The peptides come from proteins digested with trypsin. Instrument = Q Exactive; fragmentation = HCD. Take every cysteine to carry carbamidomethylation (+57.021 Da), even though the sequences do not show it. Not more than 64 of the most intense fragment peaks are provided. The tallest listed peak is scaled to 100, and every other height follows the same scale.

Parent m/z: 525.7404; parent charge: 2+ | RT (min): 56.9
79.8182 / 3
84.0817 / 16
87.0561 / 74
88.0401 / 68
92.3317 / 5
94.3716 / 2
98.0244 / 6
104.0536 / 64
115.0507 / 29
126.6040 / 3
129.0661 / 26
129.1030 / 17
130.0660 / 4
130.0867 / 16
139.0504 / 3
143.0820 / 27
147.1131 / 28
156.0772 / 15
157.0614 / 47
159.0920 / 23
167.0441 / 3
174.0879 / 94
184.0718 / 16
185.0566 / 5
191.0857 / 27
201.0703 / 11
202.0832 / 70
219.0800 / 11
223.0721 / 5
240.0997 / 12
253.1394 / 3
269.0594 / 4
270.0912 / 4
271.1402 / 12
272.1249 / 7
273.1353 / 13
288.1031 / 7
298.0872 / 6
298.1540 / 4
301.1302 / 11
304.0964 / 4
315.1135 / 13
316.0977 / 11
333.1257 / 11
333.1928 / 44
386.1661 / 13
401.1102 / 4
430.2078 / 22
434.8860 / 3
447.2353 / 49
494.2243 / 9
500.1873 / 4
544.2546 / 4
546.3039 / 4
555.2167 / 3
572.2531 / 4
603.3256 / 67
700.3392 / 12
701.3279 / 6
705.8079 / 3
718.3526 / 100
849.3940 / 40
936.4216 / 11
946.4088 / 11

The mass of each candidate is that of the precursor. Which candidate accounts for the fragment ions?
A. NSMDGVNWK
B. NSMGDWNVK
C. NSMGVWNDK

(A)

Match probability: 0.99
Assignments:
ion	m/z
immonium K-NH3	84.08
a1+	87.06
immonium D	88.04
immonium M	104.05
y1-H2O+	129.10
y1-NH3+	130.09
y1+	147.11
immonium W	159.09
a2+	174.09
b2-H2O+	184.07
b2-NH3+	185.06
internal SM-CO	191.09
internal SM-H2O	201.07
b2+	202.08
internal SM	219.08
internal GVN	271.14
internal DGV	272.12
internal NW-CO	273.14
internal NW	301.13
internal MDG	304.10
b3-H2O+	315.11
b3-NH3+	316.10
b3+	333.13
y2+	333.19
internal DGVN	386.17
y3-NH3+	430.21
y3+	447.24
y4+	546.30
y5+	603.33
y6-H2O+	700.34
y6-NH3+	701.33
y6+	718.35
y7+	849.39
y8+	936.42